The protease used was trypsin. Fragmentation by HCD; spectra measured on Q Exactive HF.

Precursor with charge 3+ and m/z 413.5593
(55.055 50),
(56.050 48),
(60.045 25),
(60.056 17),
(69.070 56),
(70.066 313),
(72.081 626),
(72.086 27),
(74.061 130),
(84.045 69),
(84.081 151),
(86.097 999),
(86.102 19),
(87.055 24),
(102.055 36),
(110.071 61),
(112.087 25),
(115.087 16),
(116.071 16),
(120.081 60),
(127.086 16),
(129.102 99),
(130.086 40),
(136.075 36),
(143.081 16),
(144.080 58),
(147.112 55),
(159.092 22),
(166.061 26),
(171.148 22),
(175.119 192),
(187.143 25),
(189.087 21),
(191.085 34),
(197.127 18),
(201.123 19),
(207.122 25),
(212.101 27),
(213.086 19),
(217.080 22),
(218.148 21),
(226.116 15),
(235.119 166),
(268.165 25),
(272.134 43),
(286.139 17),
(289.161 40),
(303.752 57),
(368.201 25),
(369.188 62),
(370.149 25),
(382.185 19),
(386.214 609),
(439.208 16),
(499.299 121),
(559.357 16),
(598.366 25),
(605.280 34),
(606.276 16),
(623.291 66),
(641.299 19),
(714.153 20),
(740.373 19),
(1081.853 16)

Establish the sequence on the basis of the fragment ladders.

Taking the precursor at m/z 413.5593 with its charge of 3+, we get a neutral mass of 1237.656 Da.

The y ions, taken from the C-terminus, build up from water plus a proton (19.018):
y1 175.119: +156.101 = R
y2 289.161: +114.042 = N
y3 386.214: +97.053 = P
y4 499.299: +113.085 = L/I
y5 598.366: +99.067 = V
Whole peptide (MH+) minus the last y ion: 640.30 = unidentified residues

From a start of one proton (1.007), the b ions read from the N-terminal end:
b2 235.119: +234.112 = a gap, perhaps A + Y, or F + S, or H + P
b3 382.185: +147.066 = F
b4 439.208: +57.023 = G
b6 641.299: +202.091 = a gap, perhaps A + M, or C + V, or T + T
b7 740.373: +99.074 = V

What the steps support is [gap 234.112]FG[gap 202.091]VLPNR; they leave the rest open. Read L as L or I.

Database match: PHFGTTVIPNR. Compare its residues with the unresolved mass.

- PH: calculated 234.112, observed 234.112
- TT: calculated 202.095, observed 202.091
The peptide's calculated mass is 1237.657 Da.

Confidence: 99%
Peaks accounted for:
m/z 70.07: immonium P
m/z 72.08: immonium V
m/z 74.06: immonium T
m/z 86.10: immonium L/I
m/z 87.06: immonium N
m/z 110.07: immonium H
m/z 112.09: immonium R-NH3
m/z 120.08: immonium F
m/z 175.12: y1+
m/z 201.12: TV internal
m/z 207.12: a2+
m/z 212.10: PN internal
m/z 235.12: b2+
m/z 272.13: y2-NH3+
m/z 289.16: y2+
m/z 368.20: y3-H2O+
m/z 369.19: y3-NH3+
m/z 382.19: b3+
m/z 386.21: y3+
m/z 439.21: b4+
m/z 499.30: y4+
m/z 598.37: y5+
m/z 623.29: b6-H2O+
m/z 641.30: b6+
m/z 740.37: b7+